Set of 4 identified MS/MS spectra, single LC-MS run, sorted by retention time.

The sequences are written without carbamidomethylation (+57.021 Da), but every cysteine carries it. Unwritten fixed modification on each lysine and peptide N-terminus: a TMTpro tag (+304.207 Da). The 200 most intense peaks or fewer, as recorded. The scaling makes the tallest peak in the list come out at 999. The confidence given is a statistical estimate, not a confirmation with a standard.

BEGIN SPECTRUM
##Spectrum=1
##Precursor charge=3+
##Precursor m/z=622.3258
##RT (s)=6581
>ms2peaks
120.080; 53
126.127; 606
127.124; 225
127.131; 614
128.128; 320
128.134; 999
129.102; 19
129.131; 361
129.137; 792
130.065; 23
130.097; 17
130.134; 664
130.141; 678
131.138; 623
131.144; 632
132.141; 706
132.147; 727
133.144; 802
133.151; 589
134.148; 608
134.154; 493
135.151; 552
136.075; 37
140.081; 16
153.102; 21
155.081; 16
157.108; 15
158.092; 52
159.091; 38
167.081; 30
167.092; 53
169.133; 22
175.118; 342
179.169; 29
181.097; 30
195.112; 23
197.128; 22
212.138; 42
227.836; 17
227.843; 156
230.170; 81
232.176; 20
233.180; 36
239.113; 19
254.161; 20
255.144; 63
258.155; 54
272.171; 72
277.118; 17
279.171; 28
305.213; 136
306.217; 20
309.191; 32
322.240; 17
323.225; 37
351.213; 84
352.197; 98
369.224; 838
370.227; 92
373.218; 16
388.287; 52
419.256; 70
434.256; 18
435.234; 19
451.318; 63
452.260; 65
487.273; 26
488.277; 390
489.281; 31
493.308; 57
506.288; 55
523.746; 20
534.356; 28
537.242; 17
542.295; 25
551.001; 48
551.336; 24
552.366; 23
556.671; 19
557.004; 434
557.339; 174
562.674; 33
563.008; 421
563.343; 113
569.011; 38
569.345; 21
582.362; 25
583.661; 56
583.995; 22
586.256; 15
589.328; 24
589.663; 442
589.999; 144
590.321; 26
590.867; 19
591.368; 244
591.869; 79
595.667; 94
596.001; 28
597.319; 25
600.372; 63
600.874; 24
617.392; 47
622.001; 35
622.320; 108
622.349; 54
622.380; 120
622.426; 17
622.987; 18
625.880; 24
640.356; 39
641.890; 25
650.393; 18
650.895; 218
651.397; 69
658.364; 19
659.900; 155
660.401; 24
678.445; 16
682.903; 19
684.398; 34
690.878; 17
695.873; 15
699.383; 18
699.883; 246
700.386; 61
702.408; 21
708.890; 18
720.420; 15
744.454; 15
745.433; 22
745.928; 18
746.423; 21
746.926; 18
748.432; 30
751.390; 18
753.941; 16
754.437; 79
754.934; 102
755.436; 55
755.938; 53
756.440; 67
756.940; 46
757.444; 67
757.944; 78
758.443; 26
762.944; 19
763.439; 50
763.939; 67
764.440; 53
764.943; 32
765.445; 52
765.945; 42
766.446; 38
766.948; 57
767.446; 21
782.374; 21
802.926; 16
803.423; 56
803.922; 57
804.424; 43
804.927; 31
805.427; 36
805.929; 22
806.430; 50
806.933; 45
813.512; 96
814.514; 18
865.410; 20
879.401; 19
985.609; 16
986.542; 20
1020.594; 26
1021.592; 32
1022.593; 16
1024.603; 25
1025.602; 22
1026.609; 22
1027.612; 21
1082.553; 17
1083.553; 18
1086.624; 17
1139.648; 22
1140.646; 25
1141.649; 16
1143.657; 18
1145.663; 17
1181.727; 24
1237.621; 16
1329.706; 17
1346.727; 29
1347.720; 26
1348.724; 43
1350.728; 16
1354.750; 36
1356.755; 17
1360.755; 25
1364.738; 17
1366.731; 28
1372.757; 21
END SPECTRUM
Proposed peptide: NS(ph)PVTKT(ph)PPR [0.98]
Peak annotations: 175.118 is y1, 272.171 is y2, 369.224 is y3, 542.295 is y6(2+), 640.356 is y8(2+), 419.256 is b1, 586.256 is b2, 782.374 is b4, 658.364 is b6(2+), 157.108 is y1-H2O, 158.092 is y1-NH3, 254.161 is y2-H2O, 255.144 is y2-NH3, 351.213 is y3-H2O, 352.197 is y3-NH3, 452.260 is y4-H3PO4, 985.609 is y6-H3PO4, 493.308 is y6-H3PO4(2+), 1181.727 is y8-H3PO4, 591.368 is y8-H3PO4(2+), 1348.724 is y9-H3PO4, 488.277 is b2-H3PO4, 684.398 is b4-H3PO4, 865.410 is b5-H2O, 699.883 is b7-H3PO4(2+), 589.663 is prec-H3PO4(3+), 622.320 is prec(3+), 169.133 is internal-PV-CO, 195.112 is internal-PP, 197.128 is internal-PV, 534.356 is internal-TK, 305.213 is cleaved tag, 126.127 is reporter, 127.124 is reporter, 127.131 is reporter, 128.128 is reporter, 128.134 is reporter, 129.131 is reporter, 129.137 is reporter, 130.134 is reporter, 130.141 is reporter, 131.138 is reporter, 131.144 is reporter, 132.141 is reporter, 132.147 is reporter, 133.144 is reporter, 133.151 is reporter, 134.148 is reporter, 134.154 is reporter, 135.151 is reporter, 306.217 is cleaved tag+i, 370.227 is y3+i, 489.281 is b2-H3PO4+i, 589.999 is prec-H3PO4(3+)+i, 591.869 is y8-H3PO4(2+)+i, 700.386 is b7-H3PO4(2+)+i

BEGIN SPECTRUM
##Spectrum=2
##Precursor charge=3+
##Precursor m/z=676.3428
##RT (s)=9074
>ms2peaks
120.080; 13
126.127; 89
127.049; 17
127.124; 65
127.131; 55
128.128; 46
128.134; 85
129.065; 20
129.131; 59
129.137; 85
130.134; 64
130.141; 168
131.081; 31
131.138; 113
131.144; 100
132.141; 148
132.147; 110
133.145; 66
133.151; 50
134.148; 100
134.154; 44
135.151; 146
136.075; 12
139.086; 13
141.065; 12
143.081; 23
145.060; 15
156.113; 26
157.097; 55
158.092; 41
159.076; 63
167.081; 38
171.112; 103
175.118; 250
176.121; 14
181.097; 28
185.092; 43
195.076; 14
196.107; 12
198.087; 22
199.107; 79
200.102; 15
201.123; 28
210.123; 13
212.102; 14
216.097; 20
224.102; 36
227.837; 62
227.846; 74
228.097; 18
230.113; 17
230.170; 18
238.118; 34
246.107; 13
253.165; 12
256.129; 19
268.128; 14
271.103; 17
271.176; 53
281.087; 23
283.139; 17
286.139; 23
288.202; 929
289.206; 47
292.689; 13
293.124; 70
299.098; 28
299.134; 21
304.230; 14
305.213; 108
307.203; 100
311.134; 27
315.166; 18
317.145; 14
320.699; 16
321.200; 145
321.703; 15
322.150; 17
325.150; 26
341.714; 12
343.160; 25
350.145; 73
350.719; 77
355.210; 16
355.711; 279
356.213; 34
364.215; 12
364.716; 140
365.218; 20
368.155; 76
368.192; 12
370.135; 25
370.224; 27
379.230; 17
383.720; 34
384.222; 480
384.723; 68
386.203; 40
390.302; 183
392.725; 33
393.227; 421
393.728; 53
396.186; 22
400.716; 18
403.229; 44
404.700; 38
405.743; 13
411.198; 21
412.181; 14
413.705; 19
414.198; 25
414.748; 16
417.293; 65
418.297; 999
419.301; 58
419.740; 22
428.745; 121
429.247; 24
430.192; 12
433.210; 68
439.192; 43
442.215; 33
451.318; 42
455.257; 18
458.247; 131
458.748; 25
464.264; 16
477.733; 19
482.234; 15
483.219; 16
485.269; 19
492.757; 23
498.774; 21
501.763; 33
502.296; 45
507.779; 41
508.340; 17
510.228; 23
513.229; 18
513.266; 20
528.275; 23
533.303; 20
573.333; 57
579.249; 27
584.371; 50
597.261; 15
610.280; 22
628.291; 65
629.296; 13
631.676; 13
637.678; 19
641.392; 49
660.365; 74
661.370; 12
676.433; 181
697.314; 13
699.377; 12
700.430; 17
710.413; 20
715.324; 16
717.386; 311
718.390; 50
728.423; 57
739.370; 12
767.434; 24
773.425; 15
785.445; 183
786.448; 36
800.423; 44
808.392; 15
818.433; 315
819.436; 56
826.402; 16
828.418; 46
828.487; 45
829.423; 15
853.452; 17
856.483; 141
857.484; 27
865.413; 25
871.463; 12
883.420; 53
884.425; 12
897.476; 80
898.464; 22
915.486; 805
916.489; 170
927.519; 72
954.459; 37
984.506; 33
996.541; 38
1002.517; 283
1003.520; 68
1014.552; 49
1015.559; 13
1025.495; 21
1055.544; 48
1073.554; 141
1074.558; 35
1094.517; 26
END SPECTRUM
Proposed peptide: LPS(ph)GSGAASPTGSAVDIR [0.95]
Peak annotations: 175.118 is y1, 288.202 is y2, 403.229 is y3, 502.296 is y4, 573.333 is y5, 660.365 is y6, 717.386 is y7, 818.433 is y8, 915.486 is y9, 458.247 is y9(2+), 1002.517 is y10, 501.763 is y10(2+), 1073.554 is y11, 418.297 is b1, 739.370 is b4, 826.402 is b5, 883.420 is b6, 954.459 is b7, 1025.495 is b8, 158.092 is y1-NH3, 271.176 is y2-NH3, 386.203 is y3-NH3, 485.269 is y4-NH3, 699.377 is y7-H2O, 800.423 is y8-H2O, 400.716 is y8-H2O(2+), 897.476 is y9-H2O, 898.464 is y9-NH3, 984.506 is y10-H2O, 492.757 is y10-H2O(2+), 1055.544 is y11-H2O, 528.275 is y11-H2O(2+), 584.371 is b3-H3PO4, 641.392 is b4-H3PO4, 728.423 is b5-H3PO4, 808.392 is b5-H2O, 785.445 is b6-H3PO4, 865.413 is b6-H2O, 856.483 is b7-H3PO4, 927.519 is b8-H3PO4, 1014.552 is b9-H3PO4, 1094.517 is b9-H2O, 390.302 is a1, 127.049 is internal-GS-H2O, 129.065 is internal-GA, 131.081 is internal-AS-CO, 141.065 is internal-AS-H2O, 143.081 is internal-AA, 145.060 is internal-GS, 157.097 is internal-SP-CO, 159.076 is internal-AS, 167.081 is internal-SP-H2O, 171.112 is internal-AV, 181.097 is internal-PT-H2O, 185.092 is internal-SP, 198.087 is internal-SGA-H2O, 199.107 is internal-PT, 200.102 is internal-GAA, 212.102 is internal-AAS-H2O, 216.097 is internal-SGA, 228.097 is internal-TGS-H2O, 230.113 is internal-AAS, 238.118 is internal-ASP-H2O, 246.107 is internal-TGS, 256.129 is internal-ASP, 268.128 is internal-SPT-H2O, 286.139 is internal-SPT, 315.166 is internal-GSAV, 317.145 is internal-TGSA, 343.160 is internal-SPTG, 414.198 is internal-PTGSA, 513.266 is internal-PTGSAV, 305.213 is cleaved tag, 126.127 is reporter, 127.124 is reporter, 127.131 is reporter, 128.128 is reporter, 128.134 is reporter, 129.131 is reporter, 129.137 is reporter, 130.134 is reporter, 130.141 is reporter, 131.138 is reporter, 131.144 is reporter, 132.141 is reporter, 132.147 is reporter, 133.145 is reporter, 133.151 is reporter, 134.148 is reporter, 134.154 is reporter, 135.151 is reporter, 176.121 is y1+i, 289.206 is y2+i, 419.301 is b1+i, 458.748 is y9(2+)+i, 661.370 is y6+i, 718.390 is y7+i, 786.448 is b6-H3PO4+i, 819.436 is y8+i, 857.484 is b7-H3PO4+i, 884.425 is b6+i, 916.489 is y9+i, 1003.520 is y10+i, 1015.559 is b9-H3PO4+i, 1074.558 is y11+i

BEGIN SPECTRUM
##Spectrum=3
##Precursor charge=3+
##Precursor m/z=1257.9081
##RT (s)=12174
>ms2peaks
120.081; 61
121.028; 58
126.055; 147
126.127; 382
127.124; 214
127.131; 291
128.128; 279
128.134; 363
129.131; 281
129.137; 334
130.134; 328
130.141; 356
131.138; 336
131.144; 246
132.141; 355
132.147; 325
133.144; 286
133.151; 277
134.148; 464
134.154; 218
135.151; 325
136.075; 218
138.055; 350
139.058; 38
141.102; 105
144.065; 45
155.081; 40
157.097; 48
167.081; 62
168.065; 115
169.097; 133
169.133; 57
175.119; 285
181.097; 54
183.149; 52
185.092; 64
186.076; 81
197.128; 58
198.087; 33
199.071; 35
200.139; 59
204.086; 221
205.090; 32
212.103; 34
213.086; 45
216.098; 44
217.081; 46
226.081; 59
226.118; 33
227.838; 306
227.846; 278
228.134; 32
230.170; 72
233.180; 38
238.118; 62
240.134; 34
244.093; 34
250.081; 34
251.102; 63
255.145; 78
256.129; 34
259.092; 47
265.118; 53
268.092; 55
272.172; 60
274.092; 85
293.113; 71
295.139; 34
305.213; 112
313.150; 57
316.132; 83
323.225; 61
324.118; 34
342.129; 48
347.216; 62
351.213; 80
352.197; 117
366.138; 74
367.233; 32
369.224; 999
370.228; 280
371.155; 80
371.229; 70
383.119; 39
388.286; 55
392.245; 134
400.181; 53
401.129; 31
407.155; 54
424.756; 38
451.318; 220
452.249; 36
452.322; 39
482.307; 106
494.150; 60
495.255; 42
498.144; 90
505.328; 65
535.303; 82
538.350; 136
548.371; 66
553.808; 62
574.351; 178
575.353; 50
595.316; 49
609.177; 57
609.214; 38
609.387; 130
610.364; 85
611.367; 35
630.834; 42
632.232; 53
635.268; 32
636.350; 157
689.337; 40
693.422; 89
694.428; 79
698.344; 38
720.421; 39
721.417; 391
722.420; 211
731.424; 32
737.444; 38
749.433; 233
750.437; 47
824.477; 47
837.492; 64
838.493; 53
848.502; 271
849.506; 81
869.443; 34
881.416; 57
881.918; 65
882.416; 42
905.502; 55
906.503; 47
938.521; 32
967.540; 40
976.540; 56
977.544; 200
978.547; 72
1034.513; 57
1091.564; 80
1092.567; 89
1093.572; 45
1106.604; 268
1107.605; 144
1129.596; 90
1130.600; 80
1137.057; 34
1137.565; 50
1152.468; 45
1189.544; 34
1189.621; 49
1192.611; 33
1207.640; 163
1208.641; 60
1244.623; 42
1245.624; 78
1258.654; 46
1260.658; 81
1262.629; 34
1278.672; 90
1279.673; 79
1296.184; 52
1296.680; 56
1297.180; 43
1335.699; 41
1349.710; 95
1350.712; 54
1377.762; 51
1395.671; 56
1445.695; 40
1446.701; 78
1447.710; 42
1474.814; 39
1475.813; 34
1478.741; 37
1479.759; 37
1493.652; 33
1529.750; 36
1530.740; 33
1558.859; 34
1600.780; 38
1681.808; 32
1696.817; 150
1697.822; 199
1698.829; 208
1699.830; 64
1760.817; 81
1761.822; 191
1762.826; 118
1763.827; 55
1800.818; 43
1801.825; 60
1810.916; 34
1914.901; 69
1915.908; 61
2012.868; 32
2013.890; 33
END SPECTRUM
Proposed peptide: SIS(ph)FPSADTSDYENIPAM(ox)NSDYENIQIPPR [0.90] / SISFPS(ph)ADTSDYENIPAM(ox)NSDYENIQIPPR [0.05]
Positional isomers that this scan does not fully resolve.
Peak annotations for the first candidate: 175.119 is y1, 272.172 is y2, 369.224 is y3, 482.307 is y4, 610.364 is y5, 837.492 is y7, 1129.596 is y9, 1244.623 is y10, 1445.695 is y12, 1760.817 is y15, 392.245 is b1, 505.328 is b2, 1189.544 is b8, 255.145 is y2-NH3, 351.213 is y3-H2O, 352.197 is y3-NH3, 1696.817 is y15-CH4SO, 574.351 is b3-H3PO4, 721.417 is b4-H3PO4, 905.502 is b6-H3PO4, 976.540 is b7-H3PO4, 1091.564 is b8-H3PO4, 1192.611 is b9-H3PO4, 1800.818 is b14-H3PO4, 238.118 is internal-PSA-H2O, 256.129 is internal-PSA, 316.132 is internal-PAM(ox), 371.155 is internal-PSAD, 407.155 is internal-YEN, 632.232 is internal-PAM(ox)NSD, 120.081 is Imm-F, 136.075 is Imm-Y, 305.213 is cleaved tag, 126.127 is reporter, 127.124 is reporter, 127.131 is reporter, 128.128 is reporter, 128.134 is reporter, 129.131 is reporter, 129.137 is reporter, 130.134 is reporter, 130.141 is reporter, 131.138 is reporter, 131.144 is reporter, 132.141 is reporter, 132.147 is reporter, 133.144 is reporter, 133.151 is reporter, 134.148 is reporter, 134.154 is reporter, 135.151 is reporter, 370.228 is y3+i, 371.229 is y3+2i, 575.353 is b3-H3PO4+i, 611.367 is y5+i, 722.420 is b4-H3PO4+i, 838.493 is y7+i, 906.503 is b6-H3PO4+i, 1092.567 is b8-H3PO4+i, 1093.572 is b8-H3PO4+2i, 1130.600 is y9+i, 1697.822 is y15-CH4SO+i, 1698.829 is y15-CH4SO+2i, 1699.830 is y15-CH4SO+3i, 1801.825 is b14-H3PO4+i

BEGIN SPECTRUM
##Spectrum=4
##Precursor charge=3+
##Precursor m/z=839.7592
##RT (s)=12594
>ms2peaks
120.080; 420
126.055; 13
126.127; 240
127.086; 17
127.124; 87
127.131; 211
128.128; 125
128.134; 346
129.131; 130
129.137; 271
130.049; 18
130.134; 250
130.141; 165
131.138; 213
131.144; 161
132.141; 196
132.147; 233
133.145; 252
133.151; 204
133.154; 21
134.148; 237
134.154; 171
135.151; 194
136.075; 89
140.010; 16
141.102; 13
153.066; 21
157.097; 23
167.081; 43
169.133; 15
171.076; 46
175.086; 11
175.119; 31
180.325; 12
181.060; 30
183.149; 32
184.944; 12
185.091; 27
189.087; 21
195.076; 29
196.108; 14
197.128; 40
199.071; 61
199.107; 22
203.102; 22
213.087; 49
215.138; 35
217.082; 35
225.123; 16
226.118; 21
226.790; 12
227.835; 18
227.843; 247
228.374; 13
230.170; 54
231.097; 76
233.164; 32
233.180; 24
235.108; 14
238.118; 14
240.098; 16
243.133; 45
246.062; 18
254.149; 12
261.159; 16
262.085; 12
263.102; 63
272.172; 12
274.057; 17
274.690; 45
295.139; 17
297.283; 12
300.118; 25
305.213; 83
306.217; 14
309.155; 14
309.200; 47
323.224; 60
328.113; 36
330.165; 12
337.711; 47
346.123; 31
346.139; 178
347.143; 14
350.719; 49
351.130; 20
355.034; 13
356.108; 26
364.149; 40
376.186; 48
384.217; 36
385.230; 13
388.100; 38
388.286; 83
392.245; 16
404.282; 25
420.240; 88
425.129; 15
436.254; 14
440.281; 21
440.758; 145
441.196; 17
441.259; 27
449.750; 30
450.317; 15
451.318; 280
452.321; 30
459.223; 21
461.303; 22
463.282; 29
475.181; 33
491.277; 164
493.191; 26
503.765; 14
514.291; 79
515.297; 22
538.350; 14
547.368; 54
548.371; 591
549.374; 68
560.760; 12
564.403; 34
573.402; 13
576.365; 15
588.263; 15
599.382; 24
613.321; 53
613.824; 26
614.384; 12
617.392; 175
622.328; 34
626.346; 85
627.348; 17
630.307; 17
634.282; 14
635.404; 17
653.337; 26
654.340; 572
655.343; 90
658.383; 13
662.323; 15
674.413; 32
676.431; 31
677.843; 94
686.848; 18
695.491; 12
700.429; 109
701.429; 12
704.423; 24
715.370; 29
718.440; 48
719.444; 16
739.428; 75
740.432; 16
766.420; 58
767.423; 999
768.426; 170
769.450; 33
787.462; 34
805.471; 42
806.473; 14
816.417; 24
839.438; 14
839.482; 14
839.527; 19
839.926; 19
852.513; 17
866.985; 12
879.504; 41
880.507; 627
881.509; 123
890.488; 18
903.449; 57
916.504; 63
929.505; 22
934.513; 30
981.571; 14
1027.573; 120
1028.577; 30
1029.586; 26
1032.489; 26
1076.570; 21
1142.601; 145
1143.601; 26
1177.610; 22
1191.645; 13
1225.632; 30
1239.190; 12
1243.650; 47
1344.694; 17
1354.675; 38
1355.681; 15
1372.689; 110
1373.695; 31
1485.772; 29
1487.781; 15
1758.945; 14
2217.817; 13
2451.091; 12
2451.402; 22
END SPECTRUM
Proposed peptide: DAYIIFDTEIESTS(ph)PK [0.99]
Peak annotations: 451.318 is y1, 548.371 is y2, 274.690 is y2(2+), 715.370 is y3, 816.417 is y4, 903.449 is y5, 1032.489 is y6, 420.240 is b1, 491.277 is b2, 654.340 is b3, 767.423 is b4, 880.507 is b5, 1027.573 is b6, 1142.601 is b7, 1243.650 is b8, 1372.689 is b9, 1485.772 is b10, 617.392 is y3-H3PO4, 309.200 is y3-H3PO4(2+), 718.440 is y4-H3PO4, 805.471 is y5-H3PO4, 934.513 is y6-H3PO4, 1225.632 is b8-H2O, 1354.675 is b9-H2O, 392.245 is a1, 463.282 is a2, 626.346 is a3, 739.428 is a4, 852.513 is a5, 1344.694 is a9, 171.076 is internal-ST-H2O, 189.087 is internal-ST, 199.071 is internal-DT-H2O, 203.102 is internal-TE-CO, 213.087 is internal-TE-H2O, 215.138 is internal-EI-CO, 217.082 is internal-DT, 225.123 is internal-EI-H2O, 231.097 is internal-TE, 233.164 is internal-IF-CO, 235.108 is internal-AY, 243.133 is internal-EI, 261.159 is internal-IF, 263.102 is internal-FD, 328.113 is internal-DTE-H2O, 330.165 is internal-IES, 346.123 is internal-DTE, 346.139 is internal-FDT-H2O, 364.149 is internal-FDT, 376.186 is internal-IFD, 493.191 is internal-FDTE, 120.080 is Imm-F, 136.075 is Imm-Y, 305.213 is cleaved tag, 126.127 is reporter, 127.124 is reporter, 127.131 is reporter, 128.128 is reporter, 128.134 is reporter, 129.131 is reporter, 129.137 is reporter, 130.134 is reporter, 130.141 is reporter, 131.138 is reporter, 131.144 is reporter, 132.141 is reporter, 132.147 is reporter, 133.145 is reporter, 133.151 is reporter, 133.154 is reporter, 134.148 is reporter, 134.154 is reporter, 135.151 is reporter, 306.217 is cleaved tag+i, 347.143 is internal-FDT-H2O+i, 452.321 is y1+i, 549.374 is y2+i, 627.348 is a3+i, 655.343 is b3+i, 719.444 is y4-H3PO4+i, 740.432 is a4+i, 768.426 is b4+i, 806.473 is y5-H3PO4+i, 881.509 is b5+i, 1028.577 is b6+i, 1029.586 is b6+2i, 1143.601 is b7+i, 1355.681 is b9-H2O+i, 1373.695 is b9+i

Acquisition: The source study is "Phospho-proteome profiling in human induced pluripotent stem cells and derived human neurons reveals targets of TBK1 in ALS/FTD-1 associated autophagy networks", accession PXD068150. Sample organism: Homo sapiens. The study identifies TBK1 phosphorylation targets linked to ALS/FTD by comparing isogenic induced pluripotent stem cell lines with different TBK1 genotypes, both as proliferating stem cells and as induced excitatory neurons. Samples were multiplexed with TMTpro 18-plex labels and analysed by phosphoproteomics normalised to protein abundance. Proteins were digested with trypsin. Fragmented using HCD.